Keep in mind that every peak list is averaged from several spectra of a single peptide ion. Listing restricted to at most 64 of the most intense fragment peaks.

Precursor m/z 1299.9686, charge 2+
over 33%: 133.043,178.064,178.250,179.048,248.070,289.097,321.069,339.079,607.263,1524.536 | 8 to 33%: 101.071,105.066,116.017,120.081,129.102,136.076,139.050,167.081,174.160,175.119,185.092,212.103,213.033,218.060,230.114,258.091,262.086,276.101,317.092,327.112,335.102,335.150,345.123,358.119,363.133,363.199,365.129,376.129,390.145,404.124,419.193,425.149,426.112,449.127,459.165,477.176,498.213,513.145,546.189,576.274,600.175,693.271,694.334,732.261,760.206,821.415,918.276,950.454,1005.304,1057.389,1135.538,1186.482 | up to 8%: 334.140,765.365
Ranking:
  SC(cam)QTSFC(cam)GFPSFSTSGTC(cam)SSSC(cam)C(cam), probability 99%
Formula: C102H151N29O41S5
Theoretical neutral mass: 2597.9226 Da
Matched intensity: 51%
From protein: Keratin-associated protein 1-5 (KRTAP1-5, Q9BYS1)
Protein positions: 39-61
Peak assignments:
179.05  y1
339.08  y2
426.11  y3
513.15  y4
600.18  y5
760.21  y6
918.28  y8
1005.30  y9
1524.54  y14
248.07  b2
376.13  b3
477.18  b4
321.07  y2-H2O
358.12  b3-H2O
459.17  b4-H2O
693.27  b6-H2O
1057.39  b9-H2O
317.09  internal-C(cam)SS-H2O
335.10  internal-C(cam)SS
365.13  internal-FC(cam)G
390.15  internal-C(cam)QT
419.19  internal-PSFS
101.07  Q immonium
120.08  F immonium
133.04  C(cam) immonium

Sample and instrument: Material from Homo sapiens was analysed. How were the ions fragmented? By HCD.